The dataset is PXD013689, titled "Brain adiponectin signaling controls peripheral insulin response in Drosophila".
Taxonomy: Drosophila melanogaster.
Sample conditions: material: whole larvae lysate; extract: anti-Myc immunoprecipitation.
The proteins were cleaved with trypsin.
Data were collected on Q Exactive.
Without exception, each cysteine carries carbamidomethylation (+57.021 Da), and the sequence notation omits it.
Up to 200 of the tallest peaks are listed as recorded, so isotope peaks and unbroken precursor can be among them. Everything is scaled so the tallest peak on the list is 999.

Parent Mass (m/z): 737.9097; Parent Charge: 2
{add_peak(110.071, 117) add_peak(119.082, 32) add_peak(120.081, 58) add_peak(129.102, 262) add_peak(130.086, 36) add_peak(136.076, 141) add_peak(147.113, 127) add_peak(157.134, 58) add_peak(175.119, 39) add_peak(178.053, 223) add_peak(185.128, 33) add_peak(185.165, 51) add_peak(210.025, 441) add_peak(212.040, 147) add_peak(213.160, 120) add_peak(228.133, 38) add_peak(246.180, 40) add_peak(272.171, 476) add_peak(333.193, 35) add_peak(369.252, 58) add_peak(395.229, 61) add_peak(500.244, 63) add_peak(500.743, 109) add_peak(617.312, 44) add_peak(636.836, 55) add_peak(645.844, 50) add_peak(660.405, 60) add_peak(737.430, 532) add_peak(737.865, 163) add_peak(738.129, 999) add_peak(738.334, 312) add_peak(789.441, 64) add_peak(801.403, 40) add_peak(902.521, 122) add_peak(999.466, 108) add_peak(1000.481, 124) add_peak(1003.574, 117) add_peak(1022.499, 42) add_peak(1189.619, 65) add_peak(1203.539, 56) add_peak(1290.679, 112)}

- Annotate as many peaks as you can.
  * 147.113 = y1
* 660.405 = y6
* 789.441 = y7
* 395.229 = y7 2+
* 902.521 = y8
* 1003.574 = y9
* 1189.619 = y11
* 1290.679 = y12
* 645.844 = y12 2+
* 185.128 = b2
* 129.102 = y1-H2O
* 130.086 = y1-NH3
* 636.836 = y12-H2O 2+
* 157.134 = a2

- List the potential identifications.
  LATDATLELASNKK (0.99)

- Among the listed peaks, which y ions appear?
  y1, y6, y7, y8, y9, y11 and y12.

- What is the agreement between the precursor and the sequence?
  The mass error is +0.7 ppm, as the calculated m/z is 737.9092.

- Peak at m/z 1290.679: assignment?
  m/z 1290.679 is labelled y12, which refers to the last 12 residues (TDATLELASNKK), charge 1+.

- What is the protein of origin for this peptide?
  Ribosomal L1 domain-containing protein CG13096 (CG13096, Q9VLK2), residues 34 to 47.